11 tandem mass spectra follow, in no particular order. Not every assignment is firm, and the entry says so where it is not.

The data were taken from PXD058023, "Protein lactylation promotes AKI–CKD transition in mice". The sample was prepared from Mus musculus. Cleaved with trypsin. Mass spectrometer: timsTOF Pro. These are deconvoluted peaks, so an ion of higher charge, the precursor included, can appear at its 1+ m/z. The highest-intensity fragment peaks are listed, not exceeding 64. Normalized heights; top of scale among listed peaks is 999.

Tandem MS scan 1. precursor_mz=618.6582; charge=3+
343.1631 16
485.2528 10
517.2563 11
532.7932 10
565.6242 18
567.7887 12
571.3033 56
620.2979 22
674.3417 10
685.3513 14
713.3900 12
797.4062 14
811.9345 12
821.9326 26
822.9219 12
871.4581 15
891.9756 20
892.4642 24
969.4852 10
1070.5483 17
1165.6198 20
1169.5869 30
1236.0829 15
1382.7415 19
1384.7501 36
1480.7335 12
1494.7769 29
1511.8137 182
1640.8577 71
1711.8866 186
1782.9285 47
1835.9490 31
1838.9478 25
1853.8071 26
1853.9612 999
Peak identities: 343.1631 (b_4), 485.2528 (y_8^2+), 571.3033 (y_14^3+), 674.3417 (b_12-H2O^2+), 685.3513 (b_6), 797.4062 (b_14^2+), 811.9345 (y_13-H2O^2+), 891.9756 (y_15^2+), 969.4852 (y_8), 1070.5483 (y_9), 1480.7335 (b_13), 1494.7769 (y_12-NH3), 1511.8137 (y_12), 1640.8577 (y_13), 1711.8866 (y_14), 1782.9285 (y_15), 1853.9612 (p)
Ranked matches:
1. AAAEQK[+86.0368]VTHLTEDLNK (probable, 85%)
2. something unlisted (outside chance, 15%)
Matched intensity: 82% | Cleavages seen: 9 of 15 | Protein's organism: Mus musculus | Neutral mass: 1852.953 Da

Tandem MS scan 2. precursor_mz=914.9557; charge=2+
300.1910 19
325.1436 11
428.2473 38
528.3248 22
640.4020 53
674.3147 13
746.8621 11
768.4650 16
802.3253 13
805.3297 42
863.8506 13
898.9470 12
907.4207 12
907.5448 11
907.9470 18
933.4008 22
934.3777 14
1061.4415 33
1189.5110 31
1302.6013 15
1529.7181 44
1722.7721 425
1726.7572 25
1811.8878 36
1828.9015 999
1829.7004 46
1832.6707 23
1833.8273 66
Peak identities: 300.1910 (b_2), 428.2473 (b_3), 640.4020 (b_5), 768.4650 (b_6), 805.3297 (y_7), 933.4008 (y_8), 1061.4415 (y_9), 1189.5110 (y_10), 1302.6013 (y_11), 1529.7181 (y_13), 1828.9015 (p)
Ranked matches:
1. K[+58.0055]IQVLQQQADDAEER (favoured, 70%)
2. something unlisted (outside chance, 30%)
Neutral mass: 1827.897 Da

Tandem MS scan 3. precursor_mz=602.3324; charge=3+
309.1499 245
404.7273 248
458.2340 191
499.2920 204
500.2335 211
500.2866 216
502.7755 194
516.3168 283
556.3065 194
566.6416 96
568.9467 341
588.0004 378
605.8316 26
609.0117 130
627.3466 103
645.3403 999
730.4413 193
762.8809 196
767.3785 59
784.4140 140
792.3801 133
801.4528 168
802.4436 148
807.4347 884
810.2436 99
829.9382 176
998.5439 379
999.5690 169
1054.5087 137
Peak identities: 499.2920 (y_4-NH3), 502.7755 (y_7-NH3^2+), 516.3168 (y_4), 556.3065 (b_5), 627.3466 (y_5-NH3), 645.3403 (b_10^2+), 767.3785 (b_7-NH3), 784.4140 (b_7), 807.4347 (y_6), 829.9382 (b_13^2+), 998.5439 (b_8)
Ranked matches:
1. KLQGEVEK[+86.0368]YQQLQK (uncertain, 40%)
2. something unlisted (uncertain, 60%)
Neutral mass: 1803.975 Da

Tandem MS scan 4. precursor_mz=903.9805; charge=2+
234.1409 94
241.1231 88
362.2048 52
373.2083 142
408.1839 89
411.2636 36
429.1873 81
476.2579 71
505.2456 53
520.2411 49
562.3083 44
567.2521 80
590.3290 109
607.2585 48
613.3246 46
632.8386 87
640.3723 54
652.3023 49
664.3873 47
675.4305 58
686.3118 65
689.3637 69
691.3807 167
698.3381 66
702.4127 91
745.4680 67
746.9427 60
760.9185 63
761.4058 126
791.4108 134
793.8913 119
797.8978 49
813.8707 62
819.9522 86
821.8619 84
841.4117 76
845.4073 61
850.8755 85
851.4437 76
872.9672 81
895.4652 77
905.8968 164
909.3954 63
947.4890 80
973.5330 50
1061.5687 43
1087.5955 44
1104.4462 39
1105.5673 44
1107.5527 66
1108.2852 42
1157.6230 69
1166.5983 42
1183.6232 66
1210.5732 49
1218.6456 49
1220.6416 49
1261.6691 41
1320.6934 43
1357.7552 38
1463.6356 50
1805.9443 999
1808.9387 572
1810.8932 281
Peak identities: 373.2083 (y_3), 702.4127 (b_5), 895.4652 (p-NH3^2+), 1087.5955 (b_9), 1105.5673 (y_10), 1218.6456 (y_11)
Ranked matches:
1. NIFK[+86.0368]LAQGEYIAPEK (outside chance, 25%)
2. EVEHRKPQTSLETPR (outside chance, 10%)
3. something unlisted (favoured, 65%)
More than one peptide fits the precursor and some of the fragments.
Neutral mass: 1805.946 Da

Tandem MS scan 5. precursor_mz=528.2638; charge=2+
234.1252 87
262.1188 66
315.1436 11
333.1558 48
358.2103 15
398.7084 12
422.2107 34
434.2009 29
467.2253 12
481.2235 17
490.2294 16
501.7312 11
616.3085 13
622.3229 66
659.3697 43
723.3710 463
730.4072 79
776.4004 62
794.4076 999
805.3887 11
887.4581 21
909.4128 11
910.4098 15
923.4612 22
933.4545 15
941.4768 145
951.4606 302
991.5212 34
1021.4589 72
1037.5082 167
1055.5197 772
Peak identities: 234.1252 (a_2), 262.1188 (b_2), 315.1436 (b_3-H2O), 333.1558 (b_3), 358.2103 (y_4-CH4SO), 422.2107 (y_4), 434.2009 (b_4), 616.3085 (b_5-H2O), 622.3229 (y_5), 659.3697 (y_6-CH4SO), 723.3710 (y_6), 730.4072 (y_7-CH4SO), 776.4004 (y_7-H2O), 794.4076 (y_7), 909.4128 (b_8), 923.4612 (y_8-H2O), 941.4768 (y_8), 1055.5197 (p)
Ranked matches:
1. NFATK[+72.0211]M[+15.9949]GAK (probable, 90%)
Matched intensity: 81% | Cleavages seen: 6 of 8 | Protein's organism: Mus musculus | Neutral mass: 1054.513 Da

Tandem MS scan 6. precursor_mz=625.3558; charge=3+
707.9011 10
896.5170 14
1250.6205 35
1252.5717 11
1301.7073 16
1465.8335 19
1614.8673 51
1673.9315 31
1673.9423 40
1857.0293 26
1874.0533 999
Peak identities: 707.9011 (b_12^2+), 896.5170 (y_7), 1301.7073 (b_11), 1465.8335 (y_12), 1614.8673 (b_14), 1673.9315 (y_14), 1874.0533 (p)
Ranked matches:
1. TVAHIQTVQHK[+58.0055]LAELK (outside chance, 35%)
2. something unlisted (favoured, 65%)
Neutral mass: 1873.046 Da

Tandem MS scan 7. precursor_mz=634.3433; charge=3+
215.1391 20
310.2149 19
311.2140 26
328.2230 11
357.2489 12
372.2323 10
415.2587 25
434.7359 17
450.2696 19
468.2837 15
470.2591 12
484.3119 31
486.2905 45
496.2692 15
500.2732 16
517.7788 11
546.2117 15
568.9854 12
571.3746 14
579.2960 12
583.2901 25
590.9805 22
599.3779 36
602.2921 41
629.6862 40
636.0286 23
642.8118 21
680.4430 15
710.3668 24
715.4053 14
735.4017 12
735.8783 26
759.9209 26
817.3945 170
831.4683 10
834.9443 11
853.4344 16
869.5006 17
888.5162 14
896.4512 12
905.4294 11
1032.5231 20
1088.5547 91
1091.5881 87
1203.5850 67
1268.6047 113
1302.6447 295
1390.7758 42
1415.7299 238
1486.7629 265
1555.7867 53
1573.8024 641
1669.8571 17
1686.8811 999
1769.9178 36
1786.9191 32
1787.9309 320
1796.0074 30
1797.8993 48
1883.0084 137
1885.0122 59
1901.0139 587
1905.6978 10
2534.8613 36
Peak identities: 215.1391 (b_2), 310.2149 (b_3-H2O), 328.2230 (b_3), 415.2587 (b_4), 468.2837 (b_5-H2O), 486.2905 (b_5), 583.2901 (y_6), 599.3779 (b_6), 602.2921 (y_11^2+), 680.4430 (b_7-H2O), 817.3945 (y_8), 834.9443 (y_16-H2O^2+), 1088.5547 (y_10), 1203.5850 (y_11), 1302.6447 (y_12), 1415.7299 (y_13), 1486.7629 (y_14), 1555.7867 (y_15-H2O), 1573.8024 (y_15), 1669.8571 (y_16-NH3), 1686.8811 (y_16), 1769.9178 (y_17-H2O), 1787.9309 (y_17), 1901.0139 (p)
Ranked matches:
1. LTLSALVDGK[+86.0368]SFNAGGHK (probable, 90%)
Matched intensity: 78% | Cleavages seen: 10 of 17 | Protein's organism: Mus musculus | Neutral mass: 1900.008 Da

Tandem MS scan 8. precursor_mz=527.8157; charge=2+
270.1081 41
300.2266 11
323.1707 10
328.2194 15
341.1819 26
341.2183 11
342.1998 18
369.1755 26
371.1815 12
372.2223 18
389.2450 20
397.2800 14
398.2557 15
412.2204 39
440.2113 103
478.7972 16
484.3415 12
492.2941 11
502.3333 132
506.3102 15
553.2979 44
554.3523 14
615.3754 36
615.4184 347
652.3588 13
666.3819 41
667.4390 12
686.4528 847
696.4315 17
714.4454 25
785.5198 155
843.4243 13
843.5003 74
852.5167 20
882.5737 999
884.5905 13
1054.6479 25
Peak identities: 270.1081 (b_3), 300.2266 (internal LK[+86.0368]-CO), 328.2194 (internal LK[+86.0368]), 341.1819 (a_4), 369.1755 (b_4), 372.2223 (y_2-NH3), 389.2450 (y_2), 397.2800 (internal VAIL), 412.2204 (a_5), 440.2113 (b_5), 502.3333 (y_3), 553.2979 (b_6), 615.4184 (y_4), 666.3819 (b_7), 686.4528 (y_5), 785.5198 (y_6), 882.5737 (y_7)
Ranked matches:
1. GDPVAILK[+86.0368]R (probable, 90%)
Matched intensity: 88% | Cleavages seen: 6 of 8 | Protein's organism: Mus musculus | Neutral mass: 1053.617 Da

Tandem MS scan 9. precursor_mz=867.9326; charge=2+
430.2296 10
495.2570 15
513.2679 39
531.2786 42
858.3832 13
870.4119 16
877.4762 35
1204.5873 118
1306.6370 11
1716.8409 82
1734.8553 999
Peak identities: 430.2296 (b_5), 513.2679 (b_6-H2O), 531.2786 (b_6), 858.3832 (b_9), 877.4762 (y_6), 1204.5873 (y_9), 1734.8553 (p)
Ranked matches:
1. LGSTATPDDPYEVK[+86.0368]R (uncertain, 40%)
2. something unlisted (uncertain, 60%)
Neutral mass: 1733.851 Da

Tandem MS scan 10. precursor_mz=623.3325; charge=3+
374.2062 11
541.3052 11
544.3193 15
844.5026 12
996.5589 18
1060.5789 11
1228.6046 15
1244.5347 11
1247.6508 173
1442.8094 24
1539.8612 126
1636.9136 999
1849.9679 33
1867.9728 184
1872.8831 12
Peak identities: 1442.8094 (y_11), 1539.8612 (y_12), 1636.9136 (y_13), 1867.9728 (p)
Ranked matches:
1. C[+57.0215]APPAYLTHQQK[+86.0368]VLR (outside chance, 30%)
2. something unlisted (favoured, 70%)
Neutral mass: 1866.976 Da

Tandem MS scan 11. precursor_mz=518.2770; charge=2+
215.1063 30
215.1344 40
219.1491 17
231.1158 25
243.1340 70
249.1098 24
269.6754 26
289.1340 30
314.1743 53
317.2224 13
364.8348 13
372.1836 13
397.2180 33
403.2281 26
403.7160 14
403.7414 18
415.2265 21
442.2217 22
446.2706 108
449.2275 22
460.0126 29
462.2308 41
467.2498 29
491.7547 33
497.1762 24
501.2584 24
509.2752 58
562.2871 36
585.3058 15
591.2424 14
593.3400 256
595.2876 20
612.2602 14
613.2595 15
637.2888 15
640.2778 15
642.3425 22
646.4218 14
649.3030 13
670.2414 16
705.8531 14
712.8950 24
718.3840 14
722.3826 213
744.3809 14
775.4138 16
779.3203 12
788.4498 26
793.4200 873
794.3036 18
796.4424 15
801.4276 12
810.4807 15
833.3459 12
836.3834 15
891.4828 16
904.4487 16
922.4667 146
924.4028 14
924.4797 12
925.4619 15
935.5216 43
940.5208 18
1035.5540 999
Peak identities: 243.1340 (b_2), 314.1743 (b_3), 397.2180 (y_6^2+), 446.2706 (y_3), 509.2752 (p-H2O^2+), 593.3400 (y_4), 722.3826 (y_5), 775.4138 (y_6-H2O), 793.4200 (y_6), 904.4487 (y_7-H2O), 922.4667 (y_7), 1035.5540 (p)
Ranked matches:
1. LEAEFGK[+86.0368]R (probable, 90%)
Matched intensity: 73% | Cleavages seen: 5 of 7 | Protein's organism: Mus musculus | Neutral mass: 1034.539 Da